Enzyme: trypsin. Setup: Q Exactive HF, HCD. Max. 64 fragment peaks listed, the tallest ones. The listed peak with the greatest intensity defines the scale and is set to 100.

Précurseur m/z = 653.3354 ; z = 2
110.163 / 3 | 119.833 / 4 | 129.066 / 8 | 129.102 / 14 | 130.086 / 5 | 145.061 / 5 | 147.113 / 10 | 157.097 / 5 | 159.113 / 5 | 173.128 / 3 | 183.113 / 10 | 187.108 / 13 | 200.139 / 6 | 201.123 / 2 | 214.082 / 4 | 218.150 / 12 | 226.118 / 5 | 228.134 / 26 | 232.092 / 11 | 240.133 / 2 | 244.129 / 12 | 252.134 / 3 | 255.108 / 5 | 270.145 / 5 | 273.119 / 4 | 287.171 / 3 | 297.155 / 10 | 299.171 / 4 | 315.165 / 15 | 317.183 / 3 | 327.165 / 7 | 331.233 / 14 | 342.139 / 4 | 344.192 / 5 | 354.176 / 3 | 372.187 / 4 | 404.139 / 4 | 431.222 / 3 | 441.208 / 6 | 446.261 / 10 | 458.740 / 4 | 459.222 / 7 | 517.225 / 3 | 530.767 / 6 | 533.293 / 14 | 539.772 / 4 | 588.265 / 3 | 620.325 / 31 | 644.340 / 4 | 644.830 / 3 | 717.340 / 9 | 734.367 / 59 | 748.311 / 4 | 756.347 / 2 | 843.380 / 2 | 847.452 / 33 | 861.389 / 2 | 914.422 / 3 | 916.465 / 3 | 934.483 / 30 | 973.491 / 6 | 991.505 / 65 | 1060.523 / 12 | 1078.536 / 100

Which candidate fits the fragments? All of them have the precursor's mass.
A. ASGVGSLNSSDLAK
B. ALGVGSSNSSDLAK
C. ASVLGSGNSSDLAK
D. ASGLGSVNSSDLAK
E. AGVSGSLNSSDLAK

E fits best.

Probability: 99%
Annotated peaks:
  147.113 y1
  218.150 y2
  331.233 y3
  446.261 y4
  533.293 y5
  620.325 y6
  734.367 y7
  847.452 y8
  934.483 y9
  991.505 y10
  1078.536 y11
  539.772 y11^2
  129.066 b2
  228.134 b3
  315.165 b4
  372.187 b5
  459.222 b6
  129.102 y1-H2O
  130.086 y1-NH3
  201.123 y2-NH3
  717.340 y7-NH3
  916.465 y9-H2O
  458.740 y9-H2O^2
  973.491 y10-H2O
  1060.523 y11-H2O
  530.767 y11-H2O^2
  297.155 b4-H2O
  354.176 b5-H2O
  441.208 b6-H2O
  756.347 b9-NH3
  843.380 b10-NH3
  200.139 a3
  287.171 a4
  344.192 a5
  431.222 a6
  145.061 int SG
  157.097 int GV
  159.113 int VS-CO
  187.108 int VS
  214.082 int SGS-H2O
  226.118 int GVS-H2O
  232.092 int SGS
  244.129 int GVS
  404.139 int NSSD